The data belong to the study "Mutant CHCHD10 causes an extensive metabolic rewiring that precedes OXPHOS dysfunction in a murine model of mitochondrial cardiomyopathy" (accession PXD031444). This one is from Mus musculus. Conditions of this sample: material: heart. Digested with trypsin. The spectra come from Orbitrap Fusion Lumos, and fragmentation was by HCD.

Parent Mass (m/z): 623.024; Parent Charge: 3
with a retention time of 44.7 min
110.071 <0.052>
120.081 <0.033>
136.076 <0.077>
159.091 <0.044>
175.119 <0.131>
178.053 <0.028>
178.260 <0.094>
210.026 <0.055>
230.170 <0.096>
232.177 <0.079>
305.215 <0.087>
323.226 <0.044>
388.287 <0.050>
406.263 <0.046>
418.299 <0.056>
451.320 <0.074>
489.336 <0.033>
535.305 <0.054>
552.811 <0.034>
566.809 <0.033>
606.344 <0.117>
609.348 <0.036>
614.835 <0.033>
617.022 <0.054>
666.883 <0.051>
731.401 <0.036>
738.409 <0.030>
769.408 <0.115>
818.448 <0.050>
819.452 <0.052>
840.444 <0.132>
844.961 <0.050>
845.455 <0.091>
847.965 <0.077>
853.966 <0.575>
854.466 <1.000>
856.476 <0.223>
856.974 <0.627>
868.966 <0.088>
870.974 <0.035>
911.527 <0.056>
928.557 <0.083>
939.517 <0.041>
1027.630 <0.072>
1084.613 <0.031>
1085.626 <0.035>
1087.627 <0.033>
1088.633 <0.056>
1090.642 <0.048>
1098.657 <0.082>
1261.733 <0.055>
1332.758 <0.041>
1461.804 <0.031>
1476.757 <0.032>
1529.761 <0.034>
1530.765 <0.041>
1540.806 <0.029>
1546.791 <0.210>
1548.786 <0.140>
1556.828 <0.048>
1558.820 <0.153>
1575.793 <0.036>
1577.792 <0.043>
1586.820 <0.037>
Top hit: (+304.21)-TEAYAVSSFK(+304.21)R
Assignment confidence: secure
Also possible: none close
Chemical formula: C72[13C]14H137N17[15N]4O24
Precursor neutral mass: 1866.050 Da
Residues the ladder does not order: S7-K10
Assigned peaks:
mz,ion
175.119,y1 +R
928.557,y5
1027.630,y6 +V
1098.657,y7 +A
1261.733,y8 +Y
1332.758,y9 +A
666.883,y9 2+
1461.804,y10 +E
731.401,y10 2+
406.263,b1 +(+304.21)-T
535.305,b2 +E
606.344,b3 +A
769.408,b4 +Y
840.444,b5 +A
939.517,b6 +V
911.527,y5-NH3
617.022,prec-H2O 3+
120.081,imm(F)
136.076,imm(Y)
305.215,intact tag